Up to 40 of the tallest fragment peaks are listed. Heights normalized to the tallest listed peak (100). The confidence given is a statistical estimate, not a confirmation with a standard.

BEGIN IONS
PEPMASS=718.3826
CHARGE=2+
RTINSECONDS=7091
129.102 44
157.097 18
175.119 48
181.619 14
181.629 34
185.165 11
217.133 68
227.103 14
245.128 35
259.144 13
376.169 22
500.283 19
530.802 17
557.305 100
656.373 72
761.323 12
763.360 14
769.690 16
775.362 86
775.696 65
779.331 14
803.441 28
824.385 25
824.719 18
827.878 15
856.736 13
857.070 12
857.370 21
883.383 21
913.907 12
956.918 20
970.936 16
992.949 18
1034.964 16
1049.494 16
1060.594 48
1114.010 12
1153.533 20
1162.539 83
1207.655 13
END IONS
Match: MPFPLNFFLPGR (highly likely, 90%)
Modifications: none
Chemical formula: C71H102N16O14S
Error: +1.7 ppm
Matched intensity: 13%
Bond coverage: 3 of 11
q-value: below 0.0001
Residues the ladder does not order: M1-P2, P4-G11
Interpreted peaks: y1 = 175.119, b3 = 376.169, y9++ = 530.802, y9 = 1060.594, y10 = 1207.655

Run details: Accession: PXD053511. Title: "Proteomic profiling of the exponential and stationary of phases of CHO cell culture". In terms of species, the sample is from Cricetulus griseus. Conditions of this sample: strain: CHO-K1GS (non-antibody producing); material: cell pellet; medium: CD FortiCHO with 4 mM L-glutamine; treatment: cycloheximide before harvest; dose: 100 µg/ml for 5 min; time: 96 h (exponential phase). Digested with trypsin. Acquisition: HCD on Orbitrap Eclipse.